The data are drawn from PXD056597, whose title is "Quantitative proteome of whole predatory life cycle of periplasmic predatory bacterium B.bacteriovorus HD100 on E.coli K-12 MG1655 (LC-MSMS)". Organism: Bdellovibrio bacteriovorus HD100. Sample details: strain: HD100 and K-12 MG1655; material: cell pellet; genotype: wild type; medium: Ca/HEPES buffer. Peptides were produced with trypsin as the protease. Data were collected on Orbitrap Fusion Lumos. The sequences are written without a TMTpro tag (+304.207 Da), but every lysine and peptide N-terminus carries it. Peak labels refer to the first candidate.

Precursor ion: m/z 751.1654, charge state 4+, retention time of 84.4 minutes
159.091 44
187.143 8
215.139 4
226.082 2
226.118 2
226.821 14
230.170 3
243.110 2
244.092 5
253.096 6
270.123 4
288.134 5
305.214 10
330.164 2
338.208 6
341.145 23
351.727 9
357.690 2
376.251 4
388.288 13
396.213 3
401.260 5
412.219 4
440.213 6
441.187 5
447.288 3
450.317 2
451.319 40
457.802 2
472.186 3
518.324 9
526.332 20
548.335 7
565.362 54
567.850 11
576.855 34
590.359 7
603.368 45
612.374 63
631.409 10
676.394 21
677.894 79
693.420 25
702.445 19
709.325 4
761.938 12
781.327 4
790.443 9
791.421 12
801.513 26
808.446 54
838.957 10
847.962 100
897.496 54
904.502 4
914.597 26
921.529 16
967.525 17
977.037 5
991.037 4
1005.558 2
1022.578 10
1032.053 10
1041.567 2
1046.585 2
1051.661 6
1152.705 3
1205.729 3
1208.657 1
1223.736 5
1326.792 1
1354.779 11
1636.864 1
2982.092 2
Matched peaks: 451.319 [y1 +K]; 565.362 [y2 +N]; 693.420 [y3 +Q]; 808.446 [y4 +D]; 921.529 [y5 +I]; 1022.578 [y6 +T]; 1208.657 [y7 +W]; 376.251 [b1 +A]; 447.288 [b2 +A]; 518.324 [b3 +A]; 631.409 [b4 +I]; 702.445 [b5 +A]; 801.513 [b6 +V]; 914.597 [b7 +I]; 1051.661 [b8 +H]; 526.332 [b8(2+)]; 1152.705 [b9 +T]; 576.855 [b9(2+)]; 1223.736 [b10 +A]; 612.374 [b10(2+)]; 1354.779 [b11 +M]; 677.894 [b11(2+)]; 761.938 [b13(2+) +PA]; 790.443 [b14(2+) +G]; 847.962 [b15(2+) +D]; 897.496 [b16(2+) +V]; 548.335 [y2-NH3]; 676.394 [y3-NH3]; 791.421 [y4-NH3]; 396.213 [y4-NH3(2+)]; 904.502 [y5-NH3]; 1005.558 [y6-NH3]; 567.850 [b9-H2O(2+)]; 1205.729 [b10-H2O]; 603.368 [b10-H2O(2+)]; 838.957 [b15-H2O(2+)]; 1032.053 [b18-H2O(2+)]; 1326.792 [a11]; 187.143 [internal TI-CO]; 215.139 [internal TI]; 226.118 [internal PAG]; 243.110 [internal QN]; 244.092 [internal DQ]; 270.123 [internal WT-H2O]; 288.134 [internal WT]; 330.164 [internal TID]; 341.145 [internal PAGD]; 440.213 [internal PAGDV]; 441.187 [internal HTAM]; 159.091 [imm W]; 305.214 [intact tag]
Best hit: AAAIAVIHTAMPAGDVWTIDQNK
Certainty: 99%
Also possible: none in contention
Molecular formula: C122[13C]14H219N31[15N]4O38S; Mass error: -0.9 ppm; Bond coverage: 21 of 22; Precursor neutral mass: 3000.632 Da